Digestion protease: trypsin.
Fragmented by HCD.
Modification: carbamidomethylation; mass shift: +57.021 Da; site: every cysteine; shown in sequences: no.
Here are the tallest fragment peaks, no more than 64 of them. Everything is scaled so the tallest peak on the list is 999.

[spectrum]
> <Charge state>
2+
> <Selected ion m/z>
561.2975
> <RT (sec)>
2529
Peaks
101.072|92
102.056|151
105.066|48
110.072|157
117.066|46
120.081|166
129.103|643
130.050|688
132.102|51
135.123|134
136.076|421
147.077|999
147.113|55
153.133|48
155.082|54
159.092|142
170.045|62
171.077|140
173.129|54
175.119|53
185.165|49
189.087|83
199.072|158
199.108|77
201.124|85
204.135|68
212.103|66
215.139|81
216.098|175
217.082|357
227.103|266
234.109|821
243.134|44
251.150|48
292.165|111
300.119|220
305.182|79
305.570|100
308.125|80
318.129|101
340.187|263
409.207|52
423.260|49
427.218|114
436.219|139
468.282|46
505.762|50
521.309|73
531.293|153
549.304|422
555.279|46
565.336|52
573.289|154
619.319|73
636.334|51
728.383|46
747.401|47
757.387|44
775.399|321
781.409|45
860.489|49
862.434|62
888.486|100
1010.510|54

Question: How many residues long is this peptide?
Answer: Residue count: 10.

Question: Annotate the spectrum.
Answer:
| m/z | ion |
|---|---|
| 101.072 | imm. Q |
| 102.056 | imm. E |
| 117.066 | a2 |
| 130.050 | y1-NH3 |
| 136.076 | imm. Y |
| 147.077 | y1 |
| 173.129 | int. LS-CO |
| 199.108 | int. PE-CO |
| 201.124 | int. LS |
| 215.139 | int. EL-CO |
| 216.098 | y2-H2O |
| 217.082 | y2-NH3 |
| 227.103 | int. PE |
| 234.109 | y2 |
| 243.134 | int. EL |
| 292.165 | int. YK |
| 308.125 | b3 |
| 340.187 | int. IPE |
| 427.218 | int. PELS |
| 436.219 | b4 |
| 468.282 | int. KIPE |
| 521.309 | a5 |
| 531.293 | b5-H2O |
| 549.304 | b5 |
| 555.279 | y5-H2O |
| 573.289 | y5 |
| 747.401 | a7 |
| 757.387 | b7-H2O |
| 775.399 | b7 |
| 860.489 | a8 |
| 888.486 | b8 |

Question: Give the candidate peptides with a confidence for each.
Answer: SGYKIPELSQ
P(correct): 99%

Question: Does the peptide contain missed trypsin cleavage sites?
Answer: 1, on the C-terminal side of K4.